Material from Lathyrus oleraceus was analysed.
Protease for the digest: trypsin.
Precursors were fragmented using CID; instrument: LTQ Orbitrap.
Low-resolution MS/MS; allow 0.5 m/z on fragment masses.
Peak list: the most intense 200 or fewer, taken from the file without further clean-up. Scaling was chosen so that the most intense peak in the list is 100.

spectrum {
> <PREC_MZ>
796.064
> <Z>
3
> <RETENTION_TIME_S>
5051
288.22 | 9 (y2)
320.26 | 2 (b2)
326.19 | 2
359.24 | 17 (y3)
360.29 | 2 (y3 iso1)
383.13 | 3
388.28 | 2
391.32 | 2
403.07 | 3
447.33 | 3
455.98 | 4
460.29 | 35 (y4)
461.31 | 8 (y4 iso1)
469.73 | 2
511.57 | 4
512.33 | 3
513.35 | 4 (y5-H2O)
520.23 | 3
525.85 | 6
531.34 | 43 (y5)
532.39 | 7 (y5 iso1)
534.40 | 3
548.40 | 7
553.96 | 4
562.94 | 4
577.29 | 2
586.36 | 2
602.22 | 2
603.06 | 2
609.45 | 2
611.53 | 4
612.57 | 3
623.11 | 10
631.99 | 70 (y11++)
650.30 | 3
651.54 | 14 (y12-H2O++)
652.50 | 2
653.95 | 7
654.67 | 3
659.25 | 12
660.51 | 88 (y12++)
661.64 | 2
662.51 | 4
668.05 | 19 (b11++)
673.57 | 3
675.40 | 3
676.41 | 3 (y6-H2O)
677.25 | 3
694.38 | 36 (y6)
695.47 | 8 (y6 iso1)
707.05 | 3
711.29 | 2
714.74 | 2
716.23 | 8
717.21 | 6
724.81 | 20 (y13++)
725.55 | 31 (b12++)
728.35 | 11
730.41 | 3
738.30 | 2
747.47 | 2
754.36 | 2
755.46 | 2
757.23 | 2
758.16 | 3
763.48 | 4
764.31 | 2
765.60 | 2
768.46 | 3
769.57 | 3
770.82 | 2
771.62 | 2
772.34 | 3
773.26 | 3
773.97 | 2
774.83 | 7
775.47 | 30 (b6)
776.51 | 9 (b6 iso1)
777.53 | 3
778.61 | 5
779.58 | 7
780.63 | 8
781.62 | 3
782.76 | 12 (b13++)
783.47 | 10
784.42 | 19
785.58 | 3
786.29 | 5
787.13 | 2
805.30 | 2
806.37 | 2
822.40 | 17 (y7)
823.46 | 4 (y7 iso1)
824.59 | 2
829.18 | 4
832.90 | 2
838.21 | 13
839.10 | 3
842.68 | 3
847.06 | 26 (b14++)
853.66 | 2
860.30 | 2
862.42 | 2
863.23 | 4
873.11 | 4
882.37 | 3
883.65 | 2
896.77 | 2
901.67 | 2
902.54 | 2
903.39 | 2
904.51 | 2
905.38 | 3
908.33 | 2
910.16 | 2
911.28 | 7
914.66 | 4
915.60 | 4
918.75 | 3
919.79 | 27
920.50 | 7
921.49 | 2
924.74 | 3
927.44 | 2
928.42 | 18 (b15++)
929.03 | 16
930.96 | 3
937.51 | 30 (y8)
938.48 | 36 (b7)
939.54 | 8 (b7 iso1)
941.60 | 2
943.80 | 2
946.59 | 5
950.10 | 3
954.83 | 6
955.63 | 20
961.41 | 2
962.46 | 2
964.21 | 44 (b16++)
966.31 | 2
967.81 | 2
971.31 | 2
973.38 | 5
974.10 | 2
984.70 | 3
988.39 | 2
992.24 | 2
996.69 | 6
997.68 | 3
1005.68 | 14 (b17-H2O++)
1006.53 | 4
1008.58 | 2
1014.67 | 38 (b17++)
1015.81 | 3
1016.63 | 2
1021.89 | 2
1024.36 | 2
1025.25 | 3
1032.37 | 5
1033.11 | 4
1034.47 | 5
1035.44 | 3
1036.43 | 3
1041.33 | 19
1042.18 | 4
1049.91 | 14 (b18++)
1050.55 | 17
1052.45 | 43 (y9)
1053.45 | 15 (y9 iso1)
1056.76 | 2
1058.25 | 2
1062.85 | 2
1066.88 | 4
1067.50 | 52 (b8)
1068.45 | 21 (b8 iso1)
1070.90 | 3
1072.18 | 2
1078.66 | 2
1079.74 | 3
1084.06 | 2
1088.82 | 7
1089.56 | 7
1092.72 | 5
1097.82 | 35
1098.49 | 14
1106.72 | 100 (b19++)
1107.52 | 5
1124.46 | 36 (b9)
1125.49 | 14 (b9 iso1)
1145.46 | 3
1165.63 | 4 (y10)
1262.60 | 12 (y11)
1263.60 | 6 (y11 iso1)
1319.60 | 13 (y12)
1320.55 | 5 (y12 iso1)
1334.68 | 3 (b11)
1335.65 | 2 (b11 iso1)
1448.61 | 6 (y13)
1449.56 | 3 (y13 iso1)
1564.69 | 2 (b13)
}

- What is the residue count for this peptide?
  The peptide is 20 residues long.

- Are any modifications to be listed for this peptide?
  Modifications to report: none.

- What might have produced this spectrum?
  1) YRVENLYEGPLDDQYATAIR (prob. 0.99)

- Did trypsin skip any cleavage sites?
  It contains 1, located after R2.

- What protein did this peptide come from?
  Pre-tRNA nuclear export protein (KIW84_010203, A0A9D5BB72, Pisum sativum), residues 408 to 427; it is shared, with other genes numbering 1.